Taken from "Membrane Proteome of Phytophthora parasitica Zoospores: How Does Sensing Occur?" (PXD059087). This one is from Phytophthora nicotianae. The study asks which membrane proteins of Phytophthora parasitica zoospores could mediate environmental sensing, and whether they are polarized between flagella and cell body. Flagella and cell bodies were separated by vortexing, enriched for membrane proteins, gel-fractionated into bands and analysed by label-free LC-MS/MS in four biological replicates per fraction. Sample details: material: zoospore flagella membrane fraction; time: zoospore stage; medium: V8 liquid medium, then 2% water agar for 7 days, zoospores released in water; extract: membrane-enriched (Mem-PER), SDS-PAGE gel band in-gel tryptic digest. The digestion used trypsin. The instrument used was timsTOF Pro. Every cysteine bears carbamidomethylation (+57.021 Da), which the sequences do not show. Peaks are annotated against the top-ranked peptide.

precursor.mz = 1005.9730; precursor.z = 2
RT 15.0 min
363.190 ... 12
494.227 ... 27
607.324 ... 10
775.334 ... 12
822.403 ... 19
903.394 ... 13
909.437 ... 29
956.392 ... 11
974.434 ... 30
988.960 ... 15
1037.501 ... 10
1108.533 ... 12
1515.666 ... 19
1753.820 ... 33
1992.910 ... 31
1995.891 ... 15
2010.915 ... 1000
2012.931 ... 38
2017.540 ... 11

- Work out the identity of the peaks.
  2010.915 is prec, 1753.820 is y15, 974.434 is b8, 909.437 is y8, 494.227 is y4, 822.403 is y7, 903.394 is b7, 1108.533 is y10, 775.334 is b6, 363.190 is y3, 607.324 is y5, 1037.501 is y9

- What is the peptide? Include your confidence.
  EQIEQM(ox)QAQSSQIMSEK (0.90)

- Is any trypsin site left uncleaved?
  No, none.

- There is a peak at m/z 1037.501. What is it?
  The peak at m/z 1037.501 is assigned to y9, which represents the last 9 residues (QSSQIMSEK), charge 1+.

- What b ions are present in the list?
  b6, b7 and b8.

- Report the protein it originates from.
  Interferon-induced guanylate-binding protein 1 (AM587_10006263, A0A0W8D1T1), residues 516 to 532; number of other genes with the same peptide: 3.